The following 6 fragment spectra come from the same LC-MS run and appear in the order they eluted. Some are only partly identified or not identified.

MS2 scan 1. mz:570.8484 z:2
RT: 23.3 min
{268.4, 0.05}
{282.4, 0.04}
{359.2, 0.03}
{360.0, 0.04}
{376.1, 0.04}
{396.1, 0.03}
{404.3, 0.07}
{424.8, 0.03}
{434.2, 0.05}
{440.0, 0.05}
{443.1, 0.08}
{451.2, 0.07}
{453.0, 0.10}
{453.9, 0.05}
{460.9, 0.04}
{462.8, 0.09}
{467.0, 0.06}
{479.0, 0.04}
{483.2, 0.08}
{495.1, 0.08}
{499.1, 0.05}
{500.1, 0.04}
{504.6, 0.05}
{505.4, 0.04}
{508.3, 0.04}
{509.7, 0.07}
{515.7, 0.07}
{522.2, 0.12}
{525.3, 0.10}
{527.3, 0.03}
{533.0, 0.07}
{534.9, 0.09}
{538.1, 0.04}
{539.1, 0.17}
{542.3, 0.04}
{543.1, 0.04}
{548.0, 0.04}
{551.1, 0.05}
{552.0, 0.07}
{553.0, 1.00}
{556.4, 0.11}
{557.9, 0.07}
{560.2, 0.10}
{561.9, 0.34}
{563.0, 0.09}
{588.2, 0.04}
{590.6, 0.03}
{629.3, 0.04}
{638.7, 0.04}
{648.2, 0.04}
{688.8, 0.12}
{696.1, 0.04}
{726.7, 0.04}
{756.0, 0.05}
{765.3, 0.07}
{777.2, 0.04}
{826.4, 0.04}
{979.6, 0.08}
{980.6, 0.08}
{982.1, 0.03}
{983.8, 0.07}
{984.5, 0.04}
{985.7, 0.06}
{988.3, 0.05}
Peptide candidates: not identified
Neutral mass: 1139.682 Da

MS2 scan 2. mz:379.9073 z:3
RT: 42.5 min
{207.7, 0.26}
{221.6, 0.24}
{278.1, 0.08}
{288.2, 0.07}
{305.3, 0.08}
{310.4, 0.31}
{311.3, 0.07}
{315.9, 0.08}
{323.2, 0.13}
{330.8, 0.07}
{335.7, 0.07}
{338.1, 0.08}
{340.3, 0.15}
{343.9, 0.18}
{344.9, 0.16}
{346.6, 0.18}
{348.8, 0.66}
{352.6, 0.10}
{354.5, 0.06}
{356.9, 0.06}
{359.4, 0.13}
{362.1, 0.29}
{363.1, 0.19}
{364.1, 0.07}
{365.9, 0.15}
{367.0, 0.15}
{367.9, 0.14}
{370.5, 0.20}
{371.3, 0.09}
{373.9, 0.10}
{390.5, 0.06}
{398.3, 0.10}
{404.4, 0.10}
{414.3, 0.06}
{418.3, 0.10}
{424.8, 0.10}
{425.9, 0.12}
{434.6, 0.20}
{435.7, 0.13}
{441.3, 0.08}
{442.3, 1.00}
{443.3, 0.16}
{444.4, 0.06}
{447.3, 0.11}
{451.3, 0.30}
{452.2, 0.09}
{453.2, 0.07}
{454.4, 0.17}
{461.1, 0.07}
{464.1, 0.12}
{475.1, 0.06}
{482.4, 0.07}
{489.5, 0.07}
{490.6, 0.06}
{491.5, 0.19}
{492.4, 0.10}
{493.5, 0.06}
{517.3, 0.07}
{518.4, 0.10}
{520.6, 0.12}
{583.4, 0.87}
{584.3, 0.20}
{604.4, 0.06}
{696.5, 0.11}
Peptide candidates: no reliable match
Neutral mass: 1136.700 Da

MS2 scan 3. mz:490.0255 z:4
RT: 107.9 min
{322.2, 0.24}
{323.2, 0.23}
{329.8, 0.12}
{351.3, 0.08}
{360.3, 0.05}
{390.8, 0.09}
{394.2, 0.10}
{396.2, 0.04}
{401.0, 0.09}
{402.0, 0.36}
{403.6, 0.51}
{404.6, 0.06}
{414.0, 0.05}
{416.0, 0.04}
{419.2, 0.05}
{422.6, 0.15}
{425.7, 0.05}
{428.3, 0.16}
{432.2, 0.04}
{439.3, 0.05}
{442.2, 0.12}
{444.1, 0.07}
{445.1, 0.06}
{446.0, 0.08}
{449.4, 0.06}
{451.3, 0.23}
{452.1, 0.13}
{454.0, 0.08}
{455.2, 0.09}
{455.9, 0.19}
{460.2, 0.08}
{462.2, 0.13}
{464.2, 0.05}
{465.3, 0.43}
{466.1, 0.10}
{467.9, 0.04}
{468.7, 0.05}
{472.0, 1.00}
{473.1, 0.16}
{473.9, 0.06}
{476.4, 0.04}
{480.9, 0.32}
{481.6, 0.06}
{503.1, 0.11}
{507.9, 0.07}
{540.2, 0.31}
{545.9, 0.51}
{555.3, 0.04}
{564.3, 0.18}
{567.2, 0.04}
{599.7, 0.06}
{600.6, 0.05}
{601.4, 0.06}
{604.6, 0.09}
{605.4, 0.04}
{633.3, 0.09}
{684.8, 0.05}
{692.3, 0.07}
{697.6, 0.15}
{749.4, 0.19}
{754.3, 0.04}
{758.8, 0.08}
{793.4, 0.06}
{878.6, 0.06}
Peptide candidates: no reliable match
Neutral mass: 1956.073 Da

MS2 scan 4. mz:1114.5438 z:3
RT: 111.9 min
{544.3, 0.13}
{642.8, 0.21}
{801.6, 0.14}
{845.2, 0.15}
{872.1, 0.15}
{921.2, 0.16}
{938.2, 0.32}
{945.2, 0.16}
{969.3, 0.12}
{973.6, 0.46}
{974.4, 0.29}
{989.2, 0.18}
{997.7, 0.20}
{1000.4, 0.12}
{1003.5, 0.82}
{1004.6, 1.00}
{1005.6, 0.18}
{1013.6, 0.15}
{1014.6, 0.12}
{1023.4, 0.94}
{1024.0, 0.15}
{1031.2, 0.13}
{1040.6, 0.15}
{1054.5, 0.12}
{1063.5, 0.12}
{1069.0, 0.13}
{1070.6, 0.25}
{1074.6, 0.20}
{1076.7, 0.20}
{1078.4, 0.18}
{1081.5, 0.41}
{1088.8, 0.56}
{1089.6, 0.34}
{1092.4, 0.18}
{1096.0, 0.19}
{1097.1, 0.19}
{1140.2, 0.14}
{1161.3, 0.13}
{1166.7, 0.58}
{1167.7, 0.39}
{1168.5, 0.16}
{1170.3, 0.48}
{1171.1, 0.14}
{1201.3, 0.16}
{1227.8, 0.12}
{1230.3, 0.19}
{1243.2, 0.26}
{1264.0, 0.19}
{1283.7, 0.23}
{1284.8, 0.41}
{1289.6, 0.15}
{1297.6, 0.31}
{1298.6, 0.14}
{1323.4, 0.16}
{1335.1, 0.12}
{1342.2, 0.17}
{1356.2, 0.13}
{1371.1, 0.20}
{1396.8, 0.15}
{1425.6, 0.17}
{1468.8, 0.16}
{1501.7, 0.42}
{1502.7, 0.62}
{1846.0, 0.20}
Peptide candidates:
- [TMTpro]-NEAETTSM[Oxidation]VSMPLYAVMYPVFNELER - 0.60
- [TMTpro]-NEAETTSMVSM[Oxidation]PLYAVMYPVFNELER - 0.30
Localization is not certain.
From protein: Programmed cell death protein 10 (PDCD10, Q9BUL8)
Neutral mass: 3340.610 Da
Peak assignments for the leading candidate:
1023.4: b16 2+
1003.5: y8
1166.7: y9
1088.8: b17 2+
1170.3: b18 2+
973.6: b15 2+
1501.7: b11
1167.7: y9 isotope
938.2: b14 2+
1297.6: y10
1070.6: y18-H2O 2+
1283.7: b9
921.2: y15 2+
1396.8: y11
1298.6: y10 isotope
1161.3: b18-H2O 2+

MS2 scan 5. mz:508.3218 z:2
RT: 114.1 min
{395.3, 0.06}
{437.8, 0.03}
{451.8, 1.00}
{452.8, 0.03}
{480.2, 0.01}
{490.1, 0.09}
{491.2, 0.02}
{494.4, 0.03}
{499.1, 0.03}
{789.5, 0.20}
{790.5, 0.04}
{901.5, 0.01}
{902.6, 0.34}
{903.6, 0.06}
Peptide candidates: unassigned
Neutral mass: 1014.629 Da

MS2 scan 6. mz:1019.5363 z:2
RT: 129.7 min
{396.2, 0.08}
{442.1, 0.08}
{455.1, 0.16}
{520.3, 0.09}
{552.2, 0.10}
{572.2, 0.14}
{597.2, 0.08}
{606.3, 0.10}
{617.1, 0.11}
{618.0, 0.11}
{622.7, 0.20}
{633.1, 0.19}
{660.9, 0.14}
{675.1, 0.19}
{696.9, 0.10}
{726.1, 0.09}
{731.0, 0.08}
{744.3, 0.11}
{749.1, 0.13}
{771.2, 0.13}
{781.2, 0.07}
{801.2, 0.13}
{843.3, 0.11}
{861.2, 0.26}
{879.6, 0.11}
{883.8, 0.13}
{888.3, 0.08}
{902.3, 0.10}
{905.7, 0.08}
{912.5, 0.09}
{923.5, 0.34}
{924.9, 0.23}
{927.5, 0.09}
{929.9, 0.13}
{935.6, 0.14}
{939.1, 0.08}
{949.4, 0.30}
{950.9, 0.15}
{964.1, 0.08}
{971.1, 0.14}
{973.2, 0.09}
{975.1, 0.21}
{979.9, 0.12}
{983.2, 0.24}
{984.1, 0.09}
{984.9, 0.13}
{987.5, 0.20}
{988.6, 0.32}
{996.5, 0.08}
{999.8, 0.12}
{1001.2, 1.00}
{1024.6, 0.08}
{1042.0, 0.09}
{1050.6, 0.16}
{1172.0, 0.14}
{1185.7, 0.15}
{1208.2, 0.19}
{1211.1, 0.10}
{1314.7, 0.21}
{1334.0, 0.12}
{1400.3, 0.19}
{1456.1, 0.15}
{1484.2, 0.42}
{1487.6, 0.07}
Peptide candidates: unknown
Neutral mass: 2037.058 Da

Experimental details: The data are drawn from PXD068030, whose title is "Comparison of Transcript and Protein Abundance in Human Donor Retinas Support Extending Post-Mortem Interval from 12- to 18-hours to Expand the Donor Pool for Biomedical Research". The sample was sourced from Homo sapiens. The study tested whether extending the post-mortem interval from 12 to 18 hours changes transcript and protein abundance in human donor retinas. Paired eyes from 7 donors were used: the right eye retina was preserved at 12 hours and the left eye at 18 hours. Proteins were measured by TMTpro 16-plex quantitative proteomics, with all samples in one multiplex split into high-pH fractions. Enzymatic digestion was performed using trypsin. MS/MS on Orbitrap Eclipse, fragmentation by CID. Fragments were measured at unit resolution, so match them within 0.5 m/z.